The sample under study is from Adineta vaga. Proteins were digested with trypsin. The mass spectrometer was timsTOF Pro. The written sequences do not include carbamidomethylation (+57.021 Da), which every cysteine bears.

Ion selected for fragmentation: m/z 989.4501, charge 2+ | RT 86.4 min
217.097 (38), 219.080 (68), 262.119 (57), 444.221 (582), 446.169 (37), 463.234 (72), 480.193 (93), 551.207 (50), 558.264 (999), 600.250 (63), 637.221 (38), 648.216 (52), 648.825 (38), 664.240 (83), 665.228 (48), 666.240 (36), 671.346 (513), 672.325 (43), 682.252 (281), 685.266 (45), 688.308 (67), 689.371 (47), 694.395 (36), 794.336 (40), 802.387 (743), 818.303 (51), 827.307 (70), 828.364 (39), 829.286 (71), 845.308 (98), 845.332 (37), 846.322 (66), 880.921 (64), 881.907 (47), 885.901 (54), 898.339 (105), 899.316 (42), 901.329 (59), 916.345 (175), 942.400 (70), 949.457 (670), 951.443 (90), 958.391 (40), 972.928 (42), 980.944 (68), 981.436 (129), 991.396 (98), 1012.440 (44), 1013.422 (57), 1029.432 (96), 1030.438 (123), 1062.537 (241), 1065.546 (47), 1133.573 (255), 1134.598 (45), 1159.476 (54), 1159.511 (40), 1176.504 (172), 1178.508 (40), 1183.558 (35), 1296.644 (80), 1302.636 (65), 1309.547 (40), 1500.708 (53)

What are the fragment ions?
[(444.221, "y4"), (558.264, "y5"), (671.346, "y6"), (802.387, "y7"), (949.457, "y8"), (1062.537, "y9"), (1133.573, "y10"), (1296.644, "y11"), (648.825, "y11²⁺"), (219.080, "b2"), (682.252, "b6"), (845.308, "b7"), (916.345, "b8"), (1029.432, "b9"), (1176.504, "b10"), (664.240, "b6-H2O"), (665.228, "b6-NH3"), (827.307, "b7-H2O"), (898.339, "b8-H2O"), (899.316, "b8-NH3"), (1159.476, "b10-NH3"), (980.944, "p-NH3²⁺"), (463.234, "internal ALFM"), (1030.438, "b9 isotope")]

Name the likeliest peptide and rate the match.
SMFDSNYALFMINPGDR, probability 0.99

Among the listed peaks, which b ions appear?
b2, b6, b7, b8, b9 and b10.

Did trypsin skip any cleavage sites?
It has none.